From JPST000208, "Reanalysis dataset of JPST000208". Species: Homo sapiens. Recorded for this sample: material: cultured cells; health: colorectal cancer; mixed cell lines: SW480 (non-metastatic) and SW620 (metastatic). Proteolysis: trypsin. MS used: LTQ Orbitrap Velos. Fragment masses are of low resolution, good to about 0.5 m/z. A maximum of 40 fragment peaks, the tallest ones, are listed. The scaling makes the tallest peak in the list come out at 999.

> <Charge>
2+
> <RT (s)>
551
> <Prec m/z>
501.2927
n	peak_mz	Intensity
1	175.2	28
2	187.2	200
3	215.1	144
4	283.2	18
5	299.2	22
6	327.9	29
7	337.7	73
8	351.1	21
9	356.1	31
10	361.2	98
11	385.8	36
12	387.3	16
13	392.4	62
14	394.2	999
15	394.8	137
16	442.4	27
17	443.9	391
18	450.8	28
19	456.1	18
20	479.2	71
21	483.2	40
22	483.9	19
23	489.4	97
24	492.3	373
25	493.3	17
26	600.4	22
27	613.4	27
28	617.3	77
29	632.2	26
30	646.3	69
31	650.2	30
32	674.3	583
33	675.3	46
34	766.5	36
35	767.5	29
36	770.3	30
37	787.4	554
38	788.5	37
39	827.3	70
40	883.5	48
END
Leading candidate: TIIGQKGER
Assignment confidence: high, 99%
Monoisotopic mass: 1000.5665 Da
Error: +4.3 ppm
Explained intensity: 75%
Bonds covered: 7 of 8
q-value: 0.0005
Measured neutral mass: 1000.571 Da
Annotation: [(394.2, "y7^2"), (674.3, "y6"), (787.4, "y7"), (492.3, "parent-H2O^2"), (187.2, "a2"), (215.1, "b2"), (361.2, "y3"), (489.4, "y4"), (617.3, "y5"), (337.7, "y6^2"), (827.3, "b8"), (883.5, "y8-NH3"), (675.3, "y6 isotope"), (788.5, "y7 isotope"), (770.3, "y7-NH3"), (175.2, "y1"), (450.8, "y8^2"), (613.4, "a6")]